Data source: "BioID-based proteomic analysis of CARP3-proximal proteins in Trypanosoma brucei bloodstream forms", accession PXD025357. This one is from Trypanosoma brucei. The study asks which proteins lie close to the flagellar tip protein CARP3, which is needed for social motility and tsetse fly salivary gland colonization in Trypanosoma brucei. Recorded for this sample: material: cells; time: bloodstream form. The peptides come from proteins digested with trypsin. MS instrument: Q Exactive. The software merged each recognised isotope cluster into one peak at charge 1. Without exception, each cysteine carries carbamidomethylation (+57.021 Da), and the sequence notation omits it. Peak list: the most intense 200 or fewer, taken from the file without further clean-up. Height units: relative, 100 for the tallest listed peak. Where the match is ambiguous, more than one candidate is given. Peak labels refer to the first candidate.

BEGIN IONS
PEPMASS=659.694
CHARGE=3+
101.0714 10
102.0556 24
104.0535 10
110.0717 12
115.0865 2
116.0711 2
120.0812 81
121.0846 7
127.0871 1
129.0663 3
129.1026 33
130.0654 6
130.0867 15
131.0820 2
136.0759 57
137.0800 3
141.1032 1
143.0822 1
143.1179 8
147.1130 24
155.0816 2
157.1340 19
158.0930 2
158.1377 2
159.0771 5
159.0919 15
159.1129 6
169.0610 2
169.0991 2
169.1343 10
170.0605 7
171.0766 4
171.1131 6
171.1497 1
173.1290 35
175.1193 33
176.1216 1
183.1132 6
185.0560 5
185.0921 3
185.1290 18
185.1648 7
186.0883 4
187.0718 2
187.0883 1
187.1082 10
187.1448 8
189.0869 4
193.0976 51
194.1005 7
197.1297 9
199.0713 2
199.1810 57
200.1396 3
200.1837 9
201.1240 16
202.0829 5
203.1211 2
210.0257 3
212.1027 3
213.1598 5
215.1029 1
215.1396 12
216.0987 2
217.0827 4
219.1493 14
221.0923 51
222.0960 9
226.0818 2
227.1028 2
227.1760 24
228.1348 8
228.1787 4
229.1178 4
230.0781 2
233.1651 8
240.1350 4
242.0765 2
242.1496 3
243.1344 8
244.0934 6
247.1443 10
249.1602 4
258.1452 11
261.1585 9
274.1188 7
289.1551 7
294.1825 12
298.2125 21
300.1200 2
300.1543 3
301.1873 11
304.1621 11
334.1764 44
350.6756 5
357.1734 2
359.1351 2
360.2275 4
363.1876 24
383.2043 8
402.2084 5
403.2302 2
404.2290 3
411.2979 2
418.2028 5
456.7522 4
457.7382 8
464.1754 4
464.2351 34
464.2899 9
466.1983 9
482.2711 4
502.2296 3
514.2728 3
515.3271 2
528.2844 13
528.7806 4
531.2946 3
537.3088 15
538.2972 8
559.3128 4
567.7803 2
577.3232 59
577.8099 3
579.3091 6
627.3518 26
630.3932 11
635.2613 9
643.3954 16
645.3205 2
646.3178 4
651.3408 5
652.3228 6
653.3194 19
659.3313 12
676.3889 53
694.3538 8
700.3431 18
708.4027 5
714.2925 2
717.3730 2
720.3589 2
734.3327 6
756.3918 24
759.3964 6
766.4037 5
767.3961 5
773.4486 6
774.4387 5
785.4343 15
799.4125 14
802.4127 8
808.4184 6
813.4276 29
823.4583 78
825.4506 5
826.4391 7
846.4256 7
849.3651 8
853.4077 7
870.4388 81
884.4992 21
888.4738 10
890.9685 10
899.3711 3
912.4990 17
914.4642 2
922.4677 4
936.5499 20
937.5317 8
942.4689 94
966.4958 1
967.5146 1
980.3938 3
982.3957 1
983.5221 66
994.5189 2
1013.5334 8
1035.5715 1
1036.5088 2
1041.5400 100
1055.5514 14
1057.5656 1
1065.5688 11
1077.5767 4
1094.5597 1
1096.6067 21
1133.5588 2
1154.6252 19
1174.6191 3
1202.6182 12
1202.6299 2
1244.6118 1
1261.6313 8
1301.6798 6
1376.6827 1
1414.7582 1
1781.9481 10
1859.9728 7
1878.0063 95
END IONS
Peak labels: 102.0556 E immonium, 120.0812 F immonium, 121.0846 F immonium iso1, 129.1026 y1-H2O, 130.0867 y1-NH3, 136.0759 Y immonium, 137.0800 Y immonium iso1, 147.1130 y1, 169.1343 a2, 197.1297 b2, 258.1452 y2-H2O, 300.1543 int GLE, 334.1764 int YGL, 360.2275 int IFV, 363.1876 y3, 383.2043 int PER, 403.2302 y7-H2O 2+, 456.7522 b8 2+, 464.2351 y4, 482.2711 b4, 559.3128 y5-H2O, 577.3232 y5, 577.8099 b10 2+, 651.3408 b11 2+, 676.3889 y6, 700.3431 int PERPYG, 799.4125 b7, 823.4583 y7, 884.4992 a8, 890.9685 y15 2+, 912.4990 b8, 936.5499 y8, 1041.5400 b9, 1065.5688 y9, 1154.6252 b10, 1301.6798 b11, 1859.9728 y16-H2O, 1878.0063 y16
Ranked matches:
1. VPERPYGLEIFVLTSEK	high, 99%
PTMs: none
Theoretical neutral mass: 1976.0619 Da
Explained intensity: 39%
Cleavages seen: 12 of 16
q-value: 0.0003
Neutral mass: 1976.060 Da
Order not shown by the fragments: E3-R4, P5-G7, S15-E16